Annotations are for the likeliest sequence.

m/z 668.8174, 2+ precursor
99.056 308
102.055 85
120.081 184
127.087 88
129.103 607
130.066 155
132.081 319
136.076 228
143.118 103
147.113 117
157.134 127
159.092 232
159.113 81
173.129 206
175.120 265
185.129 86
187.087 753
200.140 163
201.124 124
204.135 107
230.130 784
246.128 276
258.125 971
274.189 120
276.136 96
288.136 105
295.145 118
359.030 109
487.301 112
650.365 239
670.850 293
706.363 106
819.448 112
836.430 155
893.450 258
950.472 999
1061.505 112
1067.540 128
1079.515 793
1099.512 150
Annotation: 175.120 y1, 274.189 y2, 487.301 y4, 650.365 y5, 836.430 y7, 893.450 y8, 950.472 y9, 1079.515 y10, 258.125 b2, 1061.505 y10-H2O, 230.130 a2, 102.055 E immonium, 136.076 Y immonium, 159.092 W immonium
Sequences that fit:
1. AWEGGGEYNVVR (prob. 99%)
Molecular formula: C59H85N17O19
Calculated mass: 1335.6208 Da
Bonds covered: 8 of 11
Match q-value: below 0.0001
Measured neutral mass: 1335.620 Da
Stretches of unproven order: A1-W2, G6-E7, N9-V10

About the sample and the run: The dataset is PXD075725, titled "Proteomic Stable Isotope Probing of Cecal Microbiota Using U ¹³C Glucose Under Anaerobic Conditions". Conditions of this sample: organism: mouse cecal microbiota; treatment: 100% U-13C glucose labelling; medium: deoxygenated M9 medium with 0.3 g/L sodium thioglycolate; setting: anaerobic incubation. Proteolysis: trypsin. Instrument: Orbitrap Fusion Lumos (fragmentation by HCD).